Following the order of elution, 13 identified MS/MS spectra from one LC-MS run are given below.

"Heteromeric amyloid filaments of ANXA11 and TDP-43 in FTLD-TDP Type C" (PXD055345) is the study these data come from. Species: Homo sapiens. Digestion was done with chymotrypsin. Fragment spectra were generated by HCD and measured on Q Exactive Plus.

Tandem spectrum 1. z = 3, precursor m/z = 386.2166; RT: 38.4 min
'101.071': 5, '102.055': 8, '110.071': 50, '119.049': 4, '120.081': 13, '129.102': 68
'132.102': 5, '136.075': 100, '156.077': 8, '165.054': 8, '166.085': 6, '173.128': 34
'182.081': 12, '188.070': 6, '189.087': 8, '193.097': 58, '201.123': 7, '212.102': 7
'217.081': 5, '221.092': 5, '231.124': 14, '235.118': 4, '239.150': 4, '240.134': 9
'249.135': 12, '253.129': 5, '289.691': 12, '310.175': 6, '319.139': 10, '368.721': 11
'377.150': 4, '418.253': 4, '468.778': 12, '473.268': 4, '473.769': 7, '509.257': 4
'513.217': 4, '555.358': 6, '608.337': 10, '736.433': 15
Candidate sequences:
- GYTVKGIQKY - confident
Modified residues: none | Formula: C54H85N13O15 | Monoisotopic mass: 1155.6288 Da | Precursor error: -0.7 ppm | Share of listed intensity explained: 48% | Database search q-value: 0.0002 | Protein's organism: Homo sapiens
Labelled peaks: {"y1": 182.081, "y2": 310.175, "y5": 608.337, "y6": 736.433, "y6++": 368.721, "y7++": 418.253, "y8++": 468.778, "b2": 221.092, "a2": 193.097, "int(TV-CO)": 173.128, "int(TV)": 201.123, "immonium Q": 101.071, "immonium Y": 136.075}

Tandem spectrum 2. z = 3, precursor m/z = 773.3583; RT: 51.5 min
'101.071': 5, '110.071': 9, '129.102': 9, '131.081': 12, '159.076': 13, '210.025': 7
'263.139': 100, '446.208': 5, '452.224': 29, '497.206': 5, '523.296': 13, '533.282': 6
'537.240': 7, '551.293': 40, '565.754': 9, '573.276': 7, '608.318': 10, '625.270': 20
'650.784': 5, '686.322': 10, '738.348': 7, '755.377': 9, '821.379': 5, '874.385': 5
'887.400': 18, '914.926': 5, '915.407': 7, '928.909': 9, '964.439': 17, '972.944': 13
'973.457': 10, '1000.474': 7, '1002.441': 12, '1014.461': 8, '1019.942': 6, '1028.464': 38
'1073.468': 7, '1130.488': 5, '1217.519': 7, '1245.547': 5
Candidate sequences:
- SAEQNRMGQAGSTISNSHAQPF - confident
Modified residues: none | Formula: C94H148N32O35S | Monoisotopic mass: 2317.0506 Da | Precursor error: +1.1 ppm | Share of listed intensity explained: 58% | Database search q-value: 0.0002 | Protein's organism: Homo sapiens
Labelled peaks: {"y2": 263.139, "y8": 887.400, "y9": 1000.474, "b2": 159.076, "b6": 686.322, "b8": 874.385, "b9": 1002.441, "b10": 1073.468, "b10++": 537.240, "b11": 1130.488, "b11++": 565.754, "b12": 1217.519, "b18++": 928.909, "b19++": 964.439, "b20++": 1028.464, "b13-H2O++": 650.784, "b20-NH3++": 1019.942, "a2": 131.081, "immonium Q": 101.071, "immonium H": 110.071}

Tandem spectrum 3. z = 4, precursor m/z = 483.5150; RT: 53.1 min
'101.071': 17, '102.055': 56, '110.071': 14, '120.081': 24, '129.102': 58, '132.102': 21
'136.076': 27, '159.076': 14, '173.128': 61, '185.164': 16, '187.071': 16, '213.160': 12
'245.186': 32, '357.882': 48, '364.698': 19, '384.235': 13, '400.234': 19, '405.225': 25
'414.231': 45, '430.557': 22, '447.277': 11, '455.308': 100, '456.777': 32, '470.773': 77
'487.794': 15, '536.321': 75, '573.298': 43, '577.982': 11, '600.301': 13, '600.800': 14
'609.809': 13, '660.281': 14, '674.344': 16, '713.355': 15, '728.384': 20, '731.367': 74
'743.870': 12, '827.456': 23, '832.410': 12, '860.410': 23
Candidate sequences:
- TVRTDTGEPMGRGTKVIL - probable
Modified residues: none | Formula: C81H143N25O27S | Monoisotopic mass: 1930.0306 Da | Precursor error: +0.2 ppm | Share of listed intensity explained: 44% | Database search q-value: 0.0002 | Protein's organism: Homo sapiens
Labelled peaks: {"y1": 132.102, "y2": 245.186, "y9++": 487.794, "y10++": 536.321, "y10+++": 357.882, "b5": 573.298, "b6": 674.344, "b7": 731.367, "b8": 860.410, "y14-H2O++": 728.384, "b7-H2O": 713.355, "a2": 173.128, "a8": 832.410, "immonium E": 102.055}

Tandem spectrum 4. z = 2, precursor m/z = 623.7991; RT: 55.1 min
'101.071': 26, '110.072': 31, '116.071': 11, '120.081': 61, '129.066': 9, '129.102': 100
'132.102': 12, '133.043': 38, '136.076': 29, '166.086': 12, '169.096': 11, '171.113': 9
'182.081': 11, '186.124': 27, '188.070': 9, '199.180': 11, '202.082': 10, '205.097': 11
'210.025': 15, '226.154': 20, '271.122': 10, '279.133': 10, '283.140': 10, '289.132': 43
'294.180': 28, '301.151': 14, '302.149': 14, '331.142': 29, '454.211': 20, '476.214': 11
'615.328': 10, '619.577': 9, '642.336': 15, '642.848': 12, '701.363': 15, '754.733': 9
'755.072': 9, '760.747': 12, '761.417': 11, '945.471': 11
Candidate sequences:
- NSVMNPKPSSW - probable
Modified residues: none | Formula: C54H83N15O17S | Monoisotopic mass: 1245.5812 Da | Precursor error: +2.0 ppm | Share of listed intensity explained: 9% | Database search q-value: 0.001 | Protein's organism: Homo sapiens
Labelled peaks: {"y1": 205.097, "y4": 476.214, "y6": 701.363, "b2": 202.082, "b3": 301.151, "b3-H2O": 283.140}

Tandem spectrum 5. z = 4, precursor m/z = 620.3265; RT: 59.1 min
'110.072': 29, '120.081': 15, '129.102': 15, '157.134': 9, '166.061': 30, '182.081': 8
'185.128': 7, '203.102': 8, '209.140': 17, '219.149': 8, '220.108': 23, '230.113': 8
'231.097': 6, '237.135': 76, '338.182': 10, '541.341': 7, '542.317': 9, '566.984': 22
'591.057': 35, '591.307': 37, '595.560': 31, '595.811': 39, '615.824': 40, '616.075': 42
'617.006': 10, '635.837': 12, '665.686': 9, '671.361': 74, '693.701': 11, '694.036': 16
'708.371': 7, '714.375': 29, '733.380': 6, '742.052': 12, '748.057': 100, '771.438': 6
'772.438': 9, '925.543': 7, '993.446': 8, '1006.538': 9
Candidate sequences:
- VHTEPTDVAQLPSRVPRDAARY - probable
Modified residues: none | Formula: C107H172N34O34 | Monoisotopic mass: 2477.2775 Da | Precursor error: -0.3 ppm | Share of listed intensity explained: 64% | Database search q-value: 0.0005 | Protein's organism: Homo sapiens
Labelled peaks: {"y1": 182.081, "y15+++": 566.984, "y18++": 1006.538, "y18+++": 671.361, "y20+++": 748.057, "y21++++": 595.560, "b2": 237.135, "b3": 338.182, "b20+++": 714.375, "y6-H2O": 733.380, "a2": 209.140, "precursor-H2O++++": 615.824, "precursor-NH3++++": 616.075, "int(TE-CO)": 203.102, "int(TE)": 231.097, "immonium H": 110.072, "y21++++ iso1": 595.811}

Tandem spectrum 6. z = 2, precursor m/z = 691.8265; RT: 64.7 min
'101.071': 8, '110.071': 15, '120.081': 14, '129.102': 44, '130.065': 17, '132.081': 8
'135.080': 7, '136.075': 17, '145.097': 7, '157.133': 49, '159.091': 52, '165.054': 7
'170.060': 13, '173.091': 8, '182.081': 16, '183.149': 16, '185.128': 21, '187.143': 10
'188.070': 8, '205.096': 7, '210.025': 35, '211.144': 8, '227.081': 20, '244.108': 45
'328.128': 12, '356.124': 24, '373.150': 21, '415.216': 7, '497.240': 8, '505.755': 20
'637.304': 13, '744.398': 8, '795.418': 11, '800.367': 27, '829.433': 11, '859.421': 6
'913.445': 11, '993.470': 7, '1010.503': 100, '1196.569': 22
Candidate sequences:
- WGEPIYRNGQY - confident
Modified residues: none | Formula: C64H87N17O18 | Monoisotopic mass: 1381.6415 Da | Precursor error: -2.2 ppm | Share of listed intensity explained: 51% | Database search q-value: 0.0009 | Protein's organism: Homo sapiens
Labelled peaks: {"y1": 182.081, "y5": 637.304, "y6": 800.367, "y7": 913.445, "y8": 1010.503, "y8++": 505.755, "y10": 1196.569, "b2": 244.108, "b3": 373.150, "y8-NH3": 993.470, "y8-NH3++": 497.240, "int(PI-CO)": 183.149, "int(PI)": 211.144, "immonium Q": 101.071, "immonium Y": 136.075, "immonium W": 159.091}

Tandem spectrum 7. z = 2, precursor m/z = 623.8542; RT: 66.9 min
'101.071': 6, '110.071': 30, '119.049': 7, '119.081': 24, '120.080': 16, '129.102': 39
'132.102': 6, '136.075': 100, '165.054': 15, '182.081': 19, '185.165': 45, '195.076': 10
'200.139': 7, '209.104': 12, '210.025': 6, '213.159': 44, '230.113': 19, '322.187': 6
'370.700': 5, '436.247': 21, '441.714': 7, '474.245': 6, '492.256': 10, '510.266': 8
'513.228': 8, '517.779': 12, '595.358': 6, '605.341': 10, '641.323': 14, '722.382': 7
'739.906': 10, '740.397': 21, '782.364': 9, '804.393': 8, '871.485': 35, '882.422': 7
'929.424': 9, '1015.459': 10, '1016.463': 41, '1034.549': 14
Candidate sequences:
- VLYPSAQEKVL - probable
Modified residues: none | Formula: C58H95N13O17 | Monoisotopic mass: 1245.6969 Da | Precursor error: -2.4 ppm | Share of listed intensity explained: 44% | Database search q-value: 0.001 | Protein's organism: Homo sapiens
Labelled peaks: {"y1": 132.102, "y8": 871.485, "y8++": 436.247, "y9": 1034.549, "y9++": 517.779, "b2": 213.159, "a2": 185.165, "int(PSAQE)": 513.228, "int(PSAQEK)": 641.323, "immonium Q": 101.071, "immonium Y": 136.075}

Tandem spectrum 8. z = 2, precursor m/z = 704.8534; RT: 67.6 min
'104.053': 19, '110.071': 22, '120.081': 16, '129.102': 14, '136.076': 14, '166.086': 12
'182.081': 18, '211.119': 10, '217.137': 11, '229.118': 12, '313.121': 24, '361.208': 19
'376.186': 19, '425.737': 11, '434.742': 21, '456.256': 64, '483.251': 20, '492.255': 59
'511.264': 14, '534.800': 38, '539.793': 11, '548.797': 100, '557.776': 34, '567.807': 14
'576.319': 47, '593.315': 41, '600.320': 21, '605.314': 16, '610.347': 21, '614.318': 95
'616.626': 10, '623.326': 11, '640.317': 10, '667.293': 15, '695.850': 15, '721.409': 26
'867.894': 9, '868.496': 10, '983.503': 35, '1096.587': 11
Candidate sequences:
- ARLDHKFDLMY - confident
Modified residues: none | Formula: C64H97N17O17S | Monoisotopic mass: 1407.6969 Da | Precursor error: -3.3 ppm | Share of listed intensity explained: 71% | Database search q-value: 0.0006
Labelled peaks: {"y1": 182.081, "y2": 313.121, "b4": 456.256, "b5": 593.315, "b6": 721.409, "b6++": 361.208, "b7++": 434.742, "b8": 983.503, "b8++": 492.255, "b9": 1096.587, "b9++": 548.797, "b10++": 614.318, "b2-NH3": 211.119, "b7-H2O++": 425.737, "b8-H2O++": 483.251, "b9-H2O++": 539.793, "b10-H2O++": 605.314, "precursor-H2O++": 695.850, "int(LD)": 229.118, "int(FDL)": 376.186, "immonium M": 104.053, "immonium H": 110.071, "immonium F": 120.081, "immonium Y": 136.076}

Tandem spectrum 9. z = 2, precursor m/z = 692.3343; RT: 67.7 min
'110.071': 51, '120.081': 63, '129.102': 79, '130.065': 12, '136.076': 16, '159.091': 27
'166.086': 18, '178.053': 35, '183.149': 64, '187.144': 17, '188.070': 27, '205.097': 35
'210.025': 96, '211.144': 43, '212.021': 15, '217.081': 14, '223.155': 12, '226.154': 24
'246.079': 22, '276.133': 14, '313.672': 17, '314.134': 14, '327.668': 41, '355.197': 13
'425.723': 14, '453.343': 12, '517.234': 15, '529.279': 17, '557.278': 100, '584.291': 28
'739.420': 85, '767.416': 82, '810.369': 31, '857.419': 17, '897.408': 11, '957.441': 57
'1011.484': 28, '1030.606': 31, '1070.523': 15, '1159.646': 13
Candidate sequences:
- TDPLFSKSGGGGNF - probable
Modified residues: none | Formula: C61H90N16O21 | Monoisotopic mass: 1382.6466 Da | Precursor error: +5.3 ppm | Share of listed intensity explained: 18% | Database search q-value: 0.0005 | Protein's organism: Homo sapiens
Labelled peaks: {"y1": 166.086, "y9": 810.369, "y10": 957.441, "y11": 1070.523, "y12++": 584.291, "b2": 217.081, "b3": 314.134, "immonium F": 120.081}

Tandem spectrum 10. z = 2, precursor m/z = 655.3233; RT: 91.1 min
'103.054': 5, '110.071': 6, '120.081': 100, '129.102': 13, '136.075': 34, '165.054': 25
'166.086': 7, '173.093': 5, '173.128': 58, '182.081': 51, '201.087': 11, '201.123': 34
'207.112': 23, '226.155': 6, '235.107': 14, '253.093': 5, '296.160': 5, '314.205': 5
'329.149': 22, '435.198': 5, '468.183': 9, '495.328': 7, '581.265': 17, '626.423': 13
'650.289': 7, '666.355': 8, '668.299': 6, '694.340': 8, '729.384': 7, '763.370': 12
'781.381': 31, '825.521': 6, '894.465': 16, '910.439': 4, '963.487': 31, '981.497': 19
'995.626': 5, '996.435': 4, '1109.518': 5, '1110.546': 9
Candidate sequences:
- SLLSQHDISFY - confident
Modified residues: none | Formula: C60H88N14O19 | Monoisotopic mass: 1308.6350 Da | Precursor error: -2.3 ppm | Share of listed intensity explained: 76% | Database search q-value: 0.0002 | Protein's organism: Homo sapiens
Labelled peaks: {"y1": 182.081, "y2": 329.149, "y8": 996.435, "y9": 1109.518, "b2": 201.123, "b3": 314.205, "b6": 666.355, "b7": 781.381, "b8": 894.465, "b9": 981.497, "b7-H2O": 763.370, "b9-H2O": 963.487, "b10-H2O": 1110.546, "a2": 173.128, "int(SF-CO)": 207.112, "int(SF)": 235.107, "int(HD)": 253.093, "int(SQHD)": 468.183, "immonium H": 110.071, "immonium F": 120.081, "immonium Y": 136.075}

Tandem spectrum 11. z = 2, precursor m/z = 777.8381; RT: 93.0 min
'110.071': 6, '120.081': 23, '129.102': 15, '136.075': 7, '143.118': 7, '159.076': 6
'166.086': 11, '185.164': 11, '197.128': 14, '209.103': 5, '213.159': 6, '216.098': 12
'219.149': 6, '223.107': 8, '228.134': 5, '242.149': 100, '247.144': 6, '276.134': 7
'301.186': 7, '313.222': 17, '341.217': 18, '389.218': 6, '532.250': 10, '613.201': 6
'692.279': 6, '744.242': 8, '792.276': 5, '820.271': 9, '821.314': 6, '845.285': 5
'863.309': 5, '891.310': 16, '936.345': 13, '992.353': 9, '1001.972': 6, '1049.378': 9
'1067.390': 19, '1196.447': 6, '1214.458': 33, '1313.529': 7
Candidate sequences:
- GALVFMDEC[+57.0215]HATGF - confident
Modified residues: carbamidomethylation on C9 | Formula: C68H99N17O21S2 | Monoisotopic mass: 1553.6643 Da | Precursor error: -1.7 ppm | Share of listed intensity explained: 68% | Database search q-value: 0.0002 | Protein's organism: Homo sapiens
Labelled peaks: {"y1": 166.086, "y2": 223.107, "y5": 532.250, "y6": 692.279, "y8": 936.345, "y9": 1067.390, "y10": 1214.458, "y11": 1313.529, "b3": 242.149, "b4": 341.217, "y9-H2O": 1049.378, "y10-H2O": 1196.447, "a4": 313.222, "int(TG)": 159.076, "int(LV-CO)": 185.164, "int(HA)": 209.103, "int(LV)": 213.159, "int(VF-CO)": 219.149, "int(VF)": 247.144, "immonium H": 110.071, "immonium F": 120.081}

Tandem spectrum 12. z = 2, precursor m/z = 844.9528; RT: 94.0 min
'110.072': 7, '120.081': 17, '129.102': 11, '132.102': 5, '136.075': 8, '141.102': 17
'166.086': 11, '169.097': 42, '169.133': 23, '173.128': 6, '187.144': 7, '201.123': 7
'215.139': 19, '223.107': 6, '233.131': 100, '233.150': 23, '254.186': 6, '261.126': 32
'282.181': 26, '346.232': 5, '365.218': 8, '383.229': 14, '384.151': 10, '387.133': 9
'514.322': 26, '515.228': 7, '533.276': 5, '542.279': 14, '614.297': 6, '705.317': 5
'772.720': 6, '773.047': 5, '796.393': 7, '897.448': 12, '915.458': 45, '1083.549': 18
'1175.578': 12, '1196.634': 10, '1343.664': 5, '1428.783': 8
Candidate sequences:
- M[+15.9949]IPC[+57.0215]EKVSTLPAITL - probable
Modified residues: oxidation on M1 and carbamidomethylation on C4 | Formula: C74H129N17O23S2 | Monoisotopic mass: 1687.8889 Da | Precursor error: +1.3 ppm | Share of listed intensity explained: 51% | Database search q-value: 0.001 | Protein's organism: Homo sapiens
Labelled peaks: {"y1": 132.102, "y2": 233.150, "y3": 346.232, "y5": 514.322, "y13": 1428.783, "b2": 261.126, "b10": 1175.578, "b12": 1343.664, "y2-H2O": 215.139, "b8-CH4SO": 897.448, "a2": 233.131, "int(LPA)": 282.181, "int(TLPA)": 383.229, "int(PC[+57.0215]E)": 387.133, "int(PC[+57.0215]EK)": 515.228, "int(PC[+57.0215]EKV)": 614.297}

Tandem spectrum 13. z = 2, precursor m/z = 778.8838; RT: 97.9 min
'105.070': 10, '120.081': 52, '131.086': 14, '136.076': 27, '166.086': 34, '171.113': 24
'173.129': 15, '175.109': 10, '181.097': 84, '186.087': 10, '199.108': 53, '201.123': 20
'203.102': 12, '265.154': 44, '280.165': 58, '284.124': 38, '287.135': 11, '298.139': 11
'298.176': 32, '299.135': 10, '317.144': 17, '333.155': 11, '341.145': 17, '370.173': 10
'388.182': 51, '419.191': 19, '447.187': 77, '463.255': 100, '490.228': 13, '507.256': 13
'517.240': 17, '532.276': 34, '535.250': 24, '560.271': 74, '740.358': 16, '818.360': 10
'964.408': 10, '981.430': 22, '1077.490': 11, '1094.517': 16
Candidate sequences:
- TTNAFPGEYIPTVF - confident
Modified residues: none | Formula: C74H105N15O22 | Monoisotopic mass: 1555.7559 Da | Precursor error: -1.8 ppm | Share of listed intensity explained: 88% | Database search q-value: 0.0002
Labelled peaks: {"y1": 166.086, "y2": 265.154, "y4": 463.255, "b2": 203.102, "b3": 317.144, "b4": 388.182, "b5": 535.250, "b8": 818.360, "b9": 981.430, "b10": 1094.517, "b3-H2O": 299.135, "b4-H2O": 370.173, "b5-H2O": 517.240, "b9-NH3": 964.408, "b10-NH3": 1077.490, "a2": 175.109, "a5": 507.256, "int(PT-CO)": 171.113, "int(TV-CO)": 173.129, "int(PT-H2O)": 181.097, "int(NA)": 186.087, "int(PT)": 199.108, "int(TV)": 201.123, "int(PTV-H2O)": 280.165, "int(PGE)": 284.124, "int(TNA)": 287.135, "int(PTV)": 298.176, "int(NAF)": 333.155, "int(PGEY)": 447.187, "int(PGEYI)": 560.271, "immonium F": 120.081, "immonium Y": 136.076}